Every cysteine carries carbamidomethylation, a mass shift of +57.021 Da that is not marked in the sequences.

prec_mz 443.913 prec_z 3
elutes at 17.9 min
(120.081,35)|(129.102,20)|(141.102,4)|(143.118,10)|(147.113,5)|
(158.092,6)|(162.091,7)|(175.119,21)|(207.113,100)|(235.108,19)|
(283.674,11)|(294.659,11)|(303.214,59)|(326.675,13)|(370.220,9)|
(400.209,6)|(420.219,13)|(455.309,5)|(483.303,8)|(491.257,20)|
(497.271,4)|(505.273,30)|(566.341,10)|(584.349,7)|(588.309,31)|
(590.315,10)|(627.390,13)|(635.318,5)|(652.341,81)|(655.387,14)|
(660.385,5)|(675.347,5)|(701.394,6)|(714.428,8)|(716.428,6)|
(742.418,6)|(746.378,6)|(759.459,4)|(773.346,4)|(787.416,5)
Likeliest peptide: RVNLTASPASSAR 0.99
Mods: none; Elemental formula: C54H96N20O19; Calculated monoisotopic mass: 1328.7161 Da; Intensity explained: 37%; Backbone bonds with an ion: 8 of 12; Source protein: Uncharacterized protein (TGME49_257430, A0A125YXV7); Observed mass: 1328.717 Da; Order not fixed by the main ion series: R1-N3, S10-A12
Peak identities:
120.081 → b2-NH3++
158.092 → y1-NH3+
175.119 → y1+
283.674 → b5-H2O++
294.659 → y6++
370.220 → b3+
420.219 → y4+
455.309 → a4+
483.303 → b4+
491.257 → y5+
566.341 → b5-H2O+
584.349 → b5+
588.309 → y6+
627.390 → a6+
655.387 → b6+
675.347 → y7+
714.428 → a7+
742.418 → b7+
746.378 → y8+

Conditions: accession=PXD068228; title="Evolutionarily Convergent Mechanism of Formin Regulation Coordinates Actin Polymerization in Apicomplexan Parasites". In terms of species, the sample is from Toxoplasma gondii ME49. The sample: strain: ME49; extract: in-gel tryptic digest. Protease used: trypsin. The spectra were recorded on Orbitrap Eclipse.